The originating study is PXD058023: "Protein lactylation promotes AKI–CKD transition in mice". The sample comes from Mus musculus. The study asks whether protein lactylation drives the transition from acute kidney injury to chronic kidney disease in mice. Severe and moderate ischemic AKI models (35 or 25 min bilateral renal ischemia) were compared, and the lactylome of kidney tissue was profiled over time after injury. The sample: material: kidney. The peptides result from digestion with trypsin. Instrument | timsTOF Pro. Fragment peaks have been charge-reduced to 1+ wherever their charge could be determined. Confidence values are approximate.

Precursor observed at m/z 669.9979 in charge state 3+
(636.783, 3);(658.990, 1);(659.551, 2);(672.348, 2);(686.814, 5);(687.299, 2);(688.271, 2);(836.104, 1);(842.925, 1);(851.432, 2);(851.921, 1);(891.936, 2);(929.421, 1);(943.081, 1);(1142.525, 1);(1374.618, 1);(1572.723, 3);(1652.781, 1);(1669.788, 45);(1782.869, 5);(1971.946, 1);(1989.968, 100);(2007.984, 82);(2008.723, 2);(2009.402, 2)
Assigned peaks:
688.27 y5
929.42 y7 +QI
1142.53 y9 +VN
686.81 y11(2+) +TE
1572.72 y12 +K(lac)
1669.79 y13 +P
1782.87 y14 +L
891.94 y14(2+)
851.43 b14(2+)
2007.98 parent
Peptide call: QPLPK(lac)TEVNQIHEDC(cam)K - 90%
Modifications: lactylation on K5 and carbamidomethylation on C15; Formula: C85H138N24O30S; Theoretical neutral mass: 2006.9731 Da; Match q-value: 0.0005; Precursor neutral mass: 2006.972 Da